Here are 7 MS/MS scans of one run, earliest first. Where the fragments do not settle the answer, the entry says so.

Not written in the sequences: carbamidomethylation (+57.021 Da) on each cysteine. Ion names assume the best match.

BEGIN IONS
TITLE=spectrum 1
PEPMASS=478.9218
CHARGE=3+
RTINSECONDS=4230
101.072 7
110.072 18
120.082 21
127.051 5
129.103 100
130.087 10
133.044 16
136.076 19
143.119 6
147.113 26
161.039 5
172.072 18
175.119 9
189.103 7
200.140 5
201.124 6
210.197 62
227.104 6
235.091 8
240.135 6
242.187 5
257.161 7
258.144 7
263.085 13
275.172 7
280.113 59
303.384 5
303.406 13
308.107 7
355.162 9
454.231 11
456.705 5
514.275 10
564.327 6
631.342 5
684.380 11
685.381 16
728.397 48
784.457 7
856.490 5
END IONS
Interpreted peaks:
  101.072 imm(Q)
  120.082 imm(F)
  129.103 y1-H2O
  130.087 y1-NH3
  133.044 a1
  147.113 y1
  257.161 y2-H2O
  258.144 y2-NH3
  275.172 y2
  280.113 a2
  308.107 b2
  355.162 int. PEQ
  454.231 int. PEQV
  564.327 y10++
  631.342 y5
  728.397 y6
  856.490 y7
Plausible peptides:
1. CFTGLKPEQVQK (99%)
PTMs: only the fixed ones | Precursor neutral mass: 1433.744 Da

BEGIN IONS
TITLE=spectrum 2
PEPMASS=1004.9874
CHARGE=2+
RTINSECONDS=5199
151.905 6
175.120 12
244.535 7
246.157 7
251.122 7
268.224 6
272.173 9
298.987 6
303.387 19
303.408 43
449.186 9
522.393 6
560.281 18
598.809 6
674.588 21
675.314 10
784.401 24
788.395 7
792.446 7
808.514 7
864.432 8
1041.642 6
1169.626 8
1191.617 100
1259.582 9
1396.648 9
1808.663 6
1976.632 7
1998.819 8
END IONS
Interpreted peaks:
  175.120 y1
  246.157 y2
  560.281 y5
  675.314 y6
  788.395 y7
  864.432 b8
  1259.582 y11
  1396.648 y12
Plausible peptides:
1. VLAEEAHNIEDIDANEAR (90%)
PTMs: none | Precursor neutral mass: 2007.960 Da

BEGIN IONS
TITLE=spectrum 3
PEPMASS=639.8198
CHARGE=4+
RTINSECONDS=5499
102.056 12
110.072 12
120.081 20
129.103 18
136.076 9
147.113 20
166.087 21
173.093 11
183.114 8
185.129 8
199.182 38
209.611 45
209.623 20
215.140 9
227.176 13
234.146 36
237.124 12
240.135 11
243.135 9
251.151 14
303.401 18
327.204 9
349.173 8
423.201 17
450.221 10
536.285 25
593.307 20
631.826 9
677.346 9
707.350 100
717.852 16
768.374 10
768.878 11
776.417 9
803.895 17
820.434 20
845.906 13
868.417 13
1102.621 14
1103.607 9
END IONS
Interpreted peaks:
  102.056 imm(E)
  110.072 imm(H)
  129.103 y1-H2O
  147.113 y1
  166.087 y3-H2O++
  173.093 int. AT
  215.140 int. IT
  234.146 y2
  243.135 int. IE
  251.151 b2
  327.204 int. PTK
  349.173 y3
  423.201 b4
  450.221 y4
  536.285 b5
  593.307 b6
  631.826 y11++
  677.346 y6
  707.350 b7
  717.852 y13++
  768.374 y14++
  768.878 y14++ isotope
  776.417 y7
  803.895 y15++
  820.434 b8
  868.417 y16++
  1102.621 y10
Plausible peptides:
1. HLGDLGNIEATGDCPTKVNITDSK via the M+1 peak (99%)
PTMs: only the fixed ones | Precursor neutral mass: 2555.250 Da (M+1 peak)

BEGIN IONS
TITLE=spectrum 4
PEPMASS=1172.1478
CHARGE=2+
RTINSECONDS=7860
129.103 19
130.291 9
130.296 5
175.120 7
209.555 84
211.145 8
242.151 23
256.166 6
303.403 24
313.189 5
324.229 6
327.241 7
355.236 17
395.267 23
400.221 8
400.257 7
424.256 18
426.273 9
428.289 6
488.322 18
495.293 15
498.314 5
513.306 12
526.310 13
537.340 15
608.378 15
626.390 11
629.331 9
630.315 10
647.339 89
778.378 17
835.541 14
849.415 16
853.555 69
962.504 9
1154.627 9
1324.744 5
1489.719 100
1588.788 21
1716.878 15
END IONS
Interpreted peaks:
  175.120 y1
  242.151 b3
  256.166 int. AIA
  327.241 a4
  355.236 b4
  400.257 int. ASLK
  426.273 b5
  428.289 int. SLKV
  488.322 y4
  495.293 b6-H2O
  513.306 b6
  608.378 b7-H2O
  626.390 b7
  835.541 b9-H2O
  853.555 b9
  1489.719 y13
  1588.788 y14
  1716.878 y15
Plausible peptides:
1. AVAIASLKVPEANSAWMDTVIR via the M+1 peak (90%)
PTMs: none | Precursor neutral mass: 2342.281 Da (M+1 peak)

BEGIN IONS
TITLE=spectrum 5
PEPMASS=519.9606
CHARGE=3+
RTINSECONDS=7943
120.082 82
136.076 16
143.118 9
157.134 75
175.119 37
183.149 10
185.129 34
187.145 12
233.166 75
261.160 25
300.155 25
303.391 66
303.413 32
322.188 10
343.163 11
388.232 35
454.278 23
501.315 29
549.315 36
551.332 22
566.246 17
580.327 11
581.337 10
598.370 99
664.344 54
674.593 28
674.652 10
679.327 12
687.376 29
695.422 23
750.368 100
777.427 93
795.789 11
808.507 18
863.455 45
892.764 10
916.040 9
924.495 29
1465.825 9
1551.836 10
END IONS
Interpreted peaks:
  157.134 a2
  175.119 y1
  185.129 b2
  300.155 b3
  388.232 y4
  501.315 y5
  580.327 y11++
  581.337 y6-NH3
  598.370 y6
  687.376 y13++
  695.422 y7
  750.368 b7
  808.507 y8
  863.455 b8
Plausible peptides:
1. ALDVTIDLPPLGGVR, carrying a sodium ion in place of a proton (+21.982 Da) at an undetermined site (90%)
Precursor neutral mass: 1556.860 Da

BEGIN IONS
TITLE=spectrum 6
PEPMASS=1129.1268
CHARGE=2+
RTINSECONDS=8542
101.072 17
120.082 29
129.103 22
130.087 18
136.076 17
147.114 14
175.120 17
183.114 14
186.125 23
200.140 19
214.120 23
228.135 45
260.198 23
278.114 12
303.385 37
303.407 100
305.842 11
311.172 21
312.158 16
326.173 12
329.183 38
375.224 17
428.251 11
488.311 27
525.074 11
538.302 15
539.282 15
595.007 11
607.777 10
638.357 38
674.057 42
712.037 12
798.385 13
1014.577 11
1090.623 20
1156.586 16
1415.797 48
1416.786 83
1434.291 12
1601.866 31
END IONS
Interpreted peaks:
  101.072 a1
  120.082 imm(F)
  129.103 y1-H2O
  130.087 y1-NH3
  147.114 y1
  186.125 int. NV-CO
  200.140 a2
  214.120 int. NV
  228.135 b2
  260.198 y2
  311.172 b3-H2O
  312.158 b3-NH3
  326.173 int. PLD
  329.183 b3
  375.224 y3
  428.251 int. VTLN
  488.311 y4
  538.302 b5-H2O
  539.282 b5-NH3
  638.357 b6-NH3
  1090.623 y9
  1415.797 y12
Plausible peptides:
1. QVTLNVGQPLDLNDFILDLK via the M+2 peak (85%)
PTMs: none | Precursor neutral mass: 2256.239 Da (M+2 peak)

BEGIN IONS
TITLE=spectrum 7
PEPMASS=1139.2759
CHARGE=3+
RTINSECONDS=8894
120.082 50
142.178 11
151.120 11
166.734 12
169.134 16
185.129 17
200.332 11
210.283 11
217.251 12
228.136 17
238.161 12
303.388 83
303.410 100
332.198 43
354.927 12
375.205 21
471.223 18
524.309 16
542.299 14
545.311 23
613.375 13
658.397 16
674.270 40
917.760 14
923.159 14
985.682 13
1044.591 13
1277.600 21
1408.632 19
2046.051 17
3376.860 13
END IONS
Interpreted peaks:
  120.082 imm(F)
  185.129 b2
  332.198 b3
  375.205 int. FLN
  524.309 int. PVIVD
  542.299 b5-NH3
  658.397 b6
  1277.600 y11
  1408.632 y12
Plausible peptides:
1. LAFLNVQAAQEALPVIVDIMGEELGWSKDEK via the M+2 peak (60%)
Precursor neutral mass: 3414.806 Da (M+2 peak)

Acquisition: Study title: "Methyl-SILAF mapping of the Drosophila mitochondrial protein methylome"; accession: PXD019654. The material is from Drosophila melanogaster. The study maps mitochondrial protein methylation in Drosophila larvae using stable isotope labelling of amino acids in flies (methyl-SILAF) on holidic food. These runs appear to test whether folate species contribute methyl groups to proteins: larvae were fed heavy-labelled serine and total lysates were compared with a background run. Enzymatic digestion was performed using trypsin. Fragmentation = HCD.